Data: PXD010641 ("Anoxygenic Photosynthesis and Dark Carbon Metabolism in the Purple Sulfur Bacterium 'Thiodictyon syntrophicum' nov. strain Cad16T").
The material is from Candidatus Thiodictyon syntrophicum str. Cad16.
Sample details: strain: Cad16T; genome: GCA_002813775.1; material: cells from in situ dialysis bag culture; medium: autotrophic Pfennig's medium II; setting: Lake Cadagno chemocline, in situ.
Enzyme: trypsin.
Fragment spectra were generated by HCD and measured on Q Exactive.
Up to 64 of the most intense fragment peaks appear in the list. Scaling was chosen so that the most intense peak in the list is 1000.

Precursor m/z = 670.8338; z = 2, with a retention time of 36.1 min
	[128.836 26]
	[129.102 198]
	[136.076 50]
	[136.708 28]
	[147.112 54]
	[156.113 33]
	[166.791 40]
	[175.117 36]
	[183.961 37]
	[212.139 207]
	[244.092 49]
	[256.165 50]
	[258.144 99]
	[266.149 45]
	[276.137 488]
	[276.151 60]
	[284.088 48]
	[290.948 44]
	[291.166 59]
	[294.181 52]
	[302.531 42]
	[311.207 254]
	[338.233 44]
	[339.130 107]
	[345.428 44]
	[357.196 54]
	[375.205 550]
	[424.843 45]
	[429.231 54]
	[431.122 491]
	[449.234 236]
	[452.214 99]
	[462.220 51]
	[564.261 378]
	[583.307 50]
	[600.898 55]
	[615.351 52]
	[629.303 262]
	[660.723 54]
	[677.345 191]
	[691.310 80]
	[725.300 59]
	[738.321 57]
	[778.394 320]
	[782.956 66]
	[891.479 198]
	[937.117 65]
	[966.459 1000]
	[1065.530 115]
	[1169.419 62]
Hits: {"M[Oxidation]KVPYLMADEK": "99%"}
PTMs: oxidation on M1
Precursor error: +1.1 ppm
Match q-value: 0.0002
From protein: Light-harvesting protein (THSYN_31040, A0A2K8UIF9)
Location: 1-11
Taxon: Candidatus Thiodictyon
What each peak is:
147.112	y1
276.151	y2
462.220	y4
966.459	y8
276.137	b2
375.205	b3
129.102	y1-H2O
258.144	y2-H2O
212.139	b2-CH4SO
311.207	b3-CH4SO
357.196	b3-H2O
691.310	int PYLMAD
136.076	imm(Y)
Likely co-fragmented peptide: EGDM[Oxidation]ITLDGTSGK (2+, m/z 670.30): y3 291.166, y5 449.234, y6 564.261, y7 677.345, y8 778.394, y9 891.479